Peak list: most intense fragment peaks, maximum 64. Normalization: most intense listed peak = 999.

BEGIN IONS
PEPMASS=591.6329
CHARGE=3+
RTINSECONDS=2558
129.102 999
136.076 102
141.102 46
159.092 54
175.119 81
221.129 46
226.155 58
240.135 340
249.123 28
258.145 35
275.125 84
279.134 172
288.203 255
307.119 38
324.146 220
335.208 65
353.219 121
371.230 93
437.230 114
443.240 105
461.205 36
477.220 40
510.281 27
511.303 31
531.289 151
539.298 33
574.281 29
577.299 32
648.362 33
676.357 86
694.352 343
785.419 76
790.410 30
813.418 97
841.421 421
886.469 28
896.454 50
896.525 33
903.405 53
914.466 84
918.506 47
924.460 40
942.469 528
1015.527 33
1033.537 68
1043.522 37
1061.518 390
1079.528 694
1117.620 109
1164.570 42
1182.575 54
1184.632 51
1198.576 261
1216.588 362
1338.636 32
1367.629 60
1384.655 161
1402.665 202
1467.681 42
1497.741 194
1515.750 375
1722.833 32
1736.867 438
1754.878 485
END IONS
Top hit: EKIWHHTFYNELR
Certainty: 99%
Modifications: none
Formula: C83H117N23O21
Monoisotopic mass: 1771.8794 Da
Precursor mass error: -1.4 ppm
Bond coverage: 9 of 12
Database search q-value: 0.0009
Measured neutral mass: 1771.877 Da
Order taken from the database: E1-K2, N10-E11
Marked peaks: {"136.076": "imm. Y", "159.092": "imm. W", "175.119": "y1", "221.129": "TF-CO internal", "240.135": "b2-H2O", "249.123": "TF internal", "258.145": "b2", "275.125": "HH internal", "288.203": "y2", "324.146": "WH internal", "353.219": "b3-H2O", "371.230": "b3", "437.230": "IWH internal", "461.205": "WHH internal", "531.289": "y4", "539.298": "b4-H2O", "676.357": "b5-H2O", "694.352": "y5", "813.418": "b6-H2O", "841.421": "y6", "914.466": "b7-H2O", "924.460": "y7-H2O", "942.469": "y7", "1198.576": "y9-H2O", "1216.588": "y9", "1338.636": "b10-H2O", "1384.655": "y10-H2O", "1402.665": "y10", "1467.681": "b11-H2O", "1497.741": "y11-H2O", "1515.750": "y11"}

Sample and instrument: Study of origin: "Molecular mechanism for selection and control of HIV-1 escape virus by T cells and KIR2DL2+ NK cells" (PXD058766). Organisms in this study: Homo sapiens and Human immunodeficiency virus 1. Experimental condition: strain: CD4.221-C*12:02; material: B lymphoblastoid cells; treatment: HIV-1 NL4-3 PolV472A infection; genotype: virus Pol V472A mutant; time: 3 days post infection; extract: HLA class I peptides (W6/32 immunoprecipitation); fraction: even fraction pool. The peptides under study were measured in the absence of a protease digestion step. The instrument was Q Exactive HF.